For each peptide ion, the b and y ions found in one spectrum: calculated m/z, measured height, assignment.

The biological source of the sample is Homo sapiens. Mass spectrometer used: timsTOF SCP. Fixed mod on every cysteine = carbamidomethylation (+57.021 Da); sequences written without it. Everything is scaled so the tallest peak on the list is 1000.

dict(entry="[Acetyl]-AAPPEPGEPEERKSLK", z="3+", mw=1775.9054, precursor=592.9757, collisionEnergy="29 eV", peaks=[(635.344,1000,"y11²⁺"),(748.391,451,"y13²⁺"),(699.865,320,"y12²⁺"),(796.918,265,"y14²⁺"),(380.737,237,"y6²⁺"),(347.229,217,"y3"),(760.468,201,"y6"),(586.817,198,"y10²⁺"),(558.306,181,"y9²⁺"),(631.425,178,"y5"),(282.145,161,"b3"),(475.324,148,"y4"),(260.197,142,"y2"),(986.563,139,"y8"),(889.510,136,"y7"),(1269.680,128,"y11"),(493.785,114,"y8²⁺"),(1172.627,95,"y10")])

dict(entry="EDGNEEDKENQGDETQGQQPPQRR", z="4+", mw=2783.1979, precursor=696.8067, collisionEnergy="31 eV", peaks=[(598.318,1000,"y10²⁺"),(547.794,861,"y9²⁺"),(869.914,676,"y15²⁺"),(483.765,657,"y8²⁺"),(748.864,629,"y13²⁺"),(327.196,602,"y5²⁺"),(459.178,583,"b8²⁺"),(455.254,574,"y7²⁺"),(812.893,574,"y14²⁺"),(781.443,546,"y6"),(245.077,509,"b2"),(720.353,491,"y12²⁺"),(545.184,481,"b5"),(934.436,472,"y16²⁺"),(674.226,463,"b6"),(416.141,389,"b4"),(302.098,259,"b3"),(662.839,231,"y11²⁺")])

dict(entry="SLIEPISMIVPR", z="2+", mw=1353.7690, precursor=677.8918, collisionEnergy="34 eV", peaks=[(912.534,1000,"y8"),(702.397,734,"y6"),(443.250,653,"b4"),(540.303,637,"b5"),(484.324,621,"y4"),(272.172,613,"y2"),(653.387,500,"b6"),(815.481,460,"y7"),(615.365,452,"y5"),(1041.576,427,"y9"),(314.207,395,"b3"),(1154.660,363,"y10"),(371.240,347,"y3"),(740.419,145,"b7"),(871.459,97,"b8")])